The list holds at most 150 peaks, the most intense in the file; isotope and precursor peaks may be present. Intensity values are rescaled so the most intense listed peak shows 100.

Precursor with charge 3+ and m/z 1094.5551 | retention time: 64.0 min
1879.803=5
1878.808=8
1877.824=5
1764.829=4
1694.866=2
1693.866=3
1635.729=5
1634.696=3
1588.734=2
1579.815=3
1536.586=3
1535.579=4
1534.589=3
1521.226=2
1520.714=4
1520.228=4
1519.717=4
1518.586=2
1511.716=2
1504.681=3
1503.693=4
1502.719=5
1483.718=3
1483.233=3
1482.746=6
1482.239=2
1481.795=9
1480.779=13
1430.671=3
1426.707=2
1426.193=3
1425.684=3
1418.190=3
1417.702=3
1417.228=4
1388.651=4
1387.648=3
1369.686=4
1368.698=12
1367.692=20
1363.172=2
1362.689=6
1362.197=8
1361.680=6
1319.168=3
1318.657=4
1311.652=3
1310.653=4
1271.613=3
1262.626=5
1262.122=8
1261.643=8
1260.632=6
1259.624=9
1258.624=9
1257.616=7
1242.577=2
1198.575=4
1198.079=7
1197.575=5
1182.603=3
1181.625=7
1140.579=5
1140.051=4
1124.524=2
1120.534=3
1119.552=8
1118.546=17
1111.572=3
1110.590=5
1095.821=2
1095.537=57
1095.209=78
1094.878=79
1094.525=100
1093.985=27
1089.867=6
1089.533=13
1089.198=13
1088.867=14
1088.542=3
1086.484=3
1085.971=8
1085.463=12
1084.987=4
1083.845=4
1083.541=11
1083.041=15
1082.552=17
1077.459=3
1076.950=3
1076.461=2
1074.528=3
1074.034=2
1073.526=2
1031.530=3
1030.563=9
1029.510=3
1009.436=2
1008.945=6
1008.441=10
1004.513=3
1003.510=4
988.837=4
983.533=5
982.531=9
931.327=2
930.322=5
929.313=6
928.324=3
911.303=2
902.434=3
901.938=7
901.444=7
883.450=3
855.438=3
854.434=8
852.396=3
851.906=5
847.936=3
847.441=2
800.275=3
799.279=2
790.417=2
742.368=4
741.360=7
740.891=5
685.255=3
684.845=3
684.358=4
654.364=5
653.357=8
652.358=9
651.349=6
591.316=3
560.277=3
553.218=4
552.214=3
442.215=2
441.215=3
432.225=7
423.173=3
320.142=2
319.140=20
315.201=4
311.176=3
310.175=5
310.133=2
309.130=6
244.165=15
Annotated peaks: y2 +PK at 244.17, y3 +A at 315.20, y7 at 741.36, y8 +L at 854.43, y9 +K at 982.53, y10 +Q at 1110.59, y11 +A at 1181.63, y11^2+ at 591.32, y12 +E at 1310.65, y13 +G at 1367.69, y13^2+ at 684.36, y14 +L at 1480.78, y14^2+ at 740.89, y15 +V at 1579.82, y15^2+ at 790.42, y16 +N at 1693.87, y16^2+ at 847.44, y21^2+ at 1082.55, y22^2+ +D at 1140.05, y23^2+ +D at 1197.58, y24^2+ +K at 1261.64, y26^2+ +SL at 1361.68, y27^2+ +Q at 1425.68, y28^2+ +I at 1482.24, b3 +NGF at 319.14, b4 +I at 432.23, b5 +Q at 560.28, b9 at 1003.51, b10 +D at 1118.55, b13 +PSQ at 1430.67, b15 +SA at 1588.73, b16^2+ +N at 851.91, b17^2+ +V at 901.44, b29^2+ at 1519.72, y21-H2O^2+ at 1073.53, y27-NH3^2+ at 1417.23, b24-H2O^2+ at 1262.12, prec-H2O^3+ at 1088.54, prec-NH3^3+ at 1088.87, b3 13C at 320.14, y7 13C at 742.37, y16^2+ 13C at 847.94, y8 13C at 855.44, b17^2+ 13C at 901.94, b17^2+ 13C2 at 902.43, y9 13C at 983.53, b9 13C at 1004.51, y21-H2O^2+ 13C at 1074.03, y21-H2O^2+ 13C2 at 1074.53, prec-NH3^3+ 13C at 1089.20, prec-NH3^3+ 13C2 at 1089.53, prec-NH3^3+ 13C3 at 1089.87, b10 13C at 1119.55, y23^2+ 13C at 1198.08, y23^2+ 13C2 at 1198.58, b24-H2O^2+ 13C at 1262.63, y12 13C at 1311.65, y13 13C at 1368.70, y27^2+ 13C at 1426.19, y27^2+ 13C2 at 1426.71, y28^2+ 13C at 1482.75, b29^2+ 13C at 1520.23, y16 13C at 1694.87
Match: NGFIQSLKDDPSQSANVLGEAQKLND[Dehydrated]SQAPK
Certainty: 60%
Competing matches: NGFIQSLKDDPSQSANVLGEAQKLNDS[Dehydrated]QAPK (prob. 25%)
Organism: Staphylococcus aureus
Observed mass: 3280.643 Da

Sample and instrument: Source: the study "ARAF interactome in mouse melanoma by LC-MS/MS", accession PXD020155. The sample originates from Mus musculus. NP40 lysis; anti-ARAF immunoprecipitation with protein-A magnetic beads; on-bead trypsin/LysC digestion; C18 StageTip desalting; nanoLC on a 50 cm C18 column; Q Exactive HF-X, data-dependent top-20 HCD, label-free. Protein cleavage by trypsin. MS instrument: Q Exactive HF-X | fragmentation: HCD.